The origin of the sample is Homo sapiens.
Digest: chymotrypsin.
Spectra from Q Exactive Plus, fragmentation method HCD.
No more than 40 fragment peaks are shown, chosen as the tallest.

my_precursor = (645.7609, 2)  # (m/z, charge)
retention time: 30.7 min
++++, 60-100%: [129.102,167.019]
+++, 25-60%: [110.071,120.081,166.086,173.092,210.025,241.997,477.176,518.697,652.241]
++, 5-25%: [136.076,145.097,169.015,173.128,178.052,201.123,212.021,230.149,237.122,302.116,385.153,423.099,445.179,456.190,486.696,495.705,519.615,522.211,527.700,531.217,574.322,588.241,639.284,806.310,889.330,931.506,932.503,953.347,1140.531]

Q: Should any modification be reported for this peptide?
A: Yes, report oxidation on M3, carbamidomethylation on C4 and oxidation on M8.

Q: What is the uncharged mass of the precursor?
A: The neutral mass is 1289.507 Da, from (m/z − 1.00728) × 2.

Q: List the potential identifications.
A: TKM[+15.9949]C[+57.0215]DPGM[+15.9949]TAF (99%)

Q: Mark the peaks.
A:
* 652.241 = b5
* 166.086 = y1
* 120.081 = immonium F
* 518.697 = b9-H2O(2+)
* 477.176 = b8(2+)
* 639.284 = y6
* 230.149 = b2
* 237.122 = y2
* 806.310 = b7
* 527.700 = b9(2+)
* 302.116 = internal PGM[+15.9949]
* 588.241 = b5-CH4SO
* 953.347 = b8
* 423.099 = internal M[+15.9949]C[+57.0215]D

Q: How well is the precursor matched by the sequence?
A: Using the theoretical m/z of 645.7618, one obtains an error of -1.4 ppm.